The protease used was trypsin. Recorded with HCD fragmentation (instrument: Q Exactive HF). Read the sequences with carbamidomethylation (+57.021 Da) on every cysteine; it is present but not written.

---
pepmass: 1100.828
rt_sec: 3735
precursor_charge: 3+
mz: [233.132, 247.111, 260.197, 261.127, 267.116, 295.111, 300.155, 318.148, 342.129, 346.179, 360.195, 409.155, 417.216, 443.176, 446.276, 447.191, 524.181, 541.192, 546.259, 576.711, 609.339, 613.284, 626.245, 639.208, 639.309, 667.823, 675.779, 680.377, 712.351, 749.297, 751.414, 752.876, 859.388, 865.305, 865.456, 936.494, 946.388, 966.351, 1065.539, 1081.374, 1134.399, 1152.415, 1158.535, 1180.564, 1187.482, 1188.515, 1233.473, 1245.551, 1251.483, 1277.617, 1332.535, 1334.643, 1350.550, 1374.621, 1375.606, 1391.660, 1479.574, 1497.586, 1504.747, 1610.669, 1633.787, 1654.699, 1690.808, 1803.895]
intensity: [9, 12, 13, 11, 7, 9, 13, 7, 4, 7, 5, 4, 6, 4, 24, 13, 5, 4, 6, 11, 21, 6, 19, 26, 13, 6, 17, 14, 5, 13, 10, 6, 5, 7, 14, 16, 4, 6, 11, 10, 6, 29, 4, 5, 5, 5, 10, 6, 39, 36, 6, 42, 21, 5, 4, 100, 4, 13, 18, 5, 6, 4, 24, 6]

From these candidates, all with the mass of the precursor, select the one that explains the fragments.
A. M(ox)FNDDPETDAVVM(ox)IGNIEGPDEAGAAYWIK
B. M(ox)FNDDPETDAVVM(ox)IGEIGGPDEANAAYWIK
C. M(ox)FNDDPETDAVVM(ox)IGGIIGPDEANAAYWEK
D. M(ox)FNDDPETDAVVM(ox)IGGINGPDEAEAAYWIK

Answer: B
Ion types: b and y; matched: 22 for A, 31 for B, 15 for C and 20 for D.

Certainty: 0.99
Interpreted peaks:
y2	260.197
y3	446.276
y4	609.339
y5	680.377
y6	751.414
y7	865.456
y8	936.494
y9	1065.539
y10	1180.564
y11	1277.617
y11 2+	639.309
y12	1334.643
y12 2+	667.823
y13	1391.660
y14	1504.747
y14 2+	752.876
y15	1633.787
y16	1690.808
y17	1803.895
b2	295.111
b3	409.155
b4	524.181
b5	639.208
b7	865.305
b8	966.351
b9	1081.374
b10	1152.415
b11	1251.483
b12	1350.550
b13	1497.586
b14	1610.669
y13-NH3	1374.621
b10-H2O	1134.399
b11-CH4SO	1187.482
b11-H2O	1233.473
b12-H2O	1332.535
b13-H2O	1479.574
a2	267.116
int. M(ox)I-CO	233.132
int. VM(ox)	247.111
int. M(ox)I	261.127
int. IGE	300.155
int. M(ox)IG	318.148
int. DPE	342.129
int. VVM(ox)	346.179
int. VM(ox)I	360.195
int. AVVM(ox)	417.216
int. DPET	443.176
int. M(ox)IGE	447.191
int. PETDAV	613.284